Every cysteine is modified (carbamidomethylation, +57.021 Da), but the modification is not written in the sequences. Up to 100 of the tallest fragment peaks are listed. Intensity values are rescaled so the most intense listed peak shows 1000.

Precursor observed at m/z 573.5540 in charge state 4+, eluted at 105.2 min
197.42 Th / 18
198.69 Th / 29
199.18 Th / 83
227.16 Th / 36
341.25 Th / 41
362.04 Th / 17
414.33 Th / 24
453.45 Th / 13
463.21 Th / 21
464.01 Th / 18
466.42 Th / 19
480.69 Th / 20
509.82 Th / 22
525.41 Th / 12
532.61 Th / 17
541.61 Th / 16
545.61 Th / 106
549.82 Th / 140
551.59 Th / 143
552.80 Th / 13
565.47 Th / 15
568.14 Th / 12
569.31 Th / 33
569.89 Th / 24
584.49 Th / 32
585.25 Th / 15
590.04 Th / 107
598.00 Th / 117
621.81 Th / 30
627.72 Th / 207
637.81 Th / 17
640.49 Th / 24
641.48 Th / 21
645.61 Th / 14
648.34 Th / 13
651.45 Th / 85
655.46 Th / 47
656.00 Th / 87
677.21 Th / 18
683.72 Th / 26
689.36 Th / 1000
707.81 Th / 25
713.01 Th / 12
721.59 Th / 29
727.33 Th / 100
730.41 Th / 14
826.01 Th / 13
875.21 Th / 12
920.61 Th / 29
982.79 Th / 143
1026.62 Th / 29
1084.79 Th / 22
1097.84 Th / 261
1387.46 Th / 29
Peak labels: 982.79 -> y9; 1097.84 -> y10; 551.59 -> y15+++; 627.72 -> y17+++; 651.45 -> y18+++; 689.36 -> y19+++; 227.16 -> b2; 341.25 -> b3; 640.49 -> b6; 598.00 -> b11++; 655.46 -> b12++; 199.18 -> a2; 545.61 -> y15-H2O+++ or b15-NH3+++; 590.04 -> y16+++ or y11-H2O++; 569.31 -> parent-H2O++++
Match: ILNAIDPDKDVDGFHPVNVGR
Estimated confidence: firm, 99%
Alternatives: none
Chemical formula: C101H159N29O32
Calculated mass: 2290.1706 Da
Precursor mass error: +7.1 ppm
Cleavages seen: 6 of 20
Protein: Bifunctional protein FolD (folD, A0A975GHJ6)
Protein positions: 110-130
Organism: Desulfonema limicola
Order not fixed by the main ion series: I5-D6, P7-V11, G13-R21

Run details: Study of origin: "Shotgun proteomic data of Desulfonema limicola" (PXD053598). The sample was taken from Desulfonema limicola str. Jadebusen. Digest: trypsin. Instrument | Bruker Daltonics amaZon series. Fragment m/z values are accurate only to about 0.5.